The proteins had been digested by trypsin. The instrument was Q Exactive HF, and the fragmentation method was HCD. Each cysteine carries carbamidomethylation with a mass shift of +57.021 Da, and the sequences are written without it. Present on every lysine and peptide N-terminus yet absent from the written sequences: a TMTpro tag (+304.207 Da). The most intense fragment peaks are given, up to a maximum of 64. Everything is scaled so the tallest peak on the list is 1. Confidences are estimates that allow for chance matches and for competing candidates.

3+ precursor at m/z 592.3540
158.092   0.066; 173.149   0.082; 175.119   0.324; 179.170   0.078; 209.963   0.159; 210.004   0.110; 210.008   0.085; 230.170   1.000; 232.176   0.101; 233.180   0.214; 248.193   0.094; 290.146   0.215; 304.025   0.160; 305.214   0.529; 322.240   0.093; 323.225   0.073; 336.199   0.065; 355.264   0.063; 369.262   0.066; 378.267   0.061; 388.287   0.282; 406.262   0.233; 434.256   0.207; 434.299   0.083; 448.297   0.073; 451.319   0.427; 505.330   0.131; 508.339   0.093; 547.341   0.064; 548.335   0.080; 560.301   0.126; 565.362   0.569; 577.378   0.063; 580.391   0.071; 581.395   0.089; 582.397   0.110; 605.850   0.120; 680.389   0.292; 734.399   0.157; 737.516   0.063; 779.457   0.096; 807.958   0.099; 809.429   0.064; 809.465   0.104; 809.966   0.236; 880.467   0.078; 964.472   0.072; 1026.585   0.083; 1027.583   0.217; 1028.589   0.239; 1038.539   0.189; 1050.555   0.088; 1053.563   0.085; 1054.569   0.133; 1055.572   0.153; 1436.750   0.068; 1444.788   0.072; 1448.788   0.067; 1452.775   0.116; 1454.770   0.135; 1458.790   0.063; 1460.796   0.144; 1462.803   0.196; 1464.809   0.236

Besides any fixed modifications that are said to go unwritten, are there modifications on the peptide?
No, there is none to report.

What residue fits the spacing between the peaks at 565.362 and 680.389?
The gap is 115.027, which matches aspartate (D), residue mass 115.027.

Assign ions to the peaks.
451.319: y1; 508.339: y2; 565.362: y3; 680.389: y4; 809.429: y5; 880.467: y6; 1038.539: y8; 737.516: b1; 369.262: b1 2+; 448.297: b3 2+; 548.335: b5 2+; 605.850: b6 2+; 305.214: intact tag

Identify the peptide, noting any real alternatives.
KGTAEDGGK, 0.99

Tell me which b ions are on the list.
b1, b3, b5 and b6.

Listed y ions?
y1, y2, y3, y4, y5, y6 and y8.

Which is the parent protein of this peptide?
B-cell receptor-associated protein (Bcap31, A0A0G2JXK2), residues 193 to 201.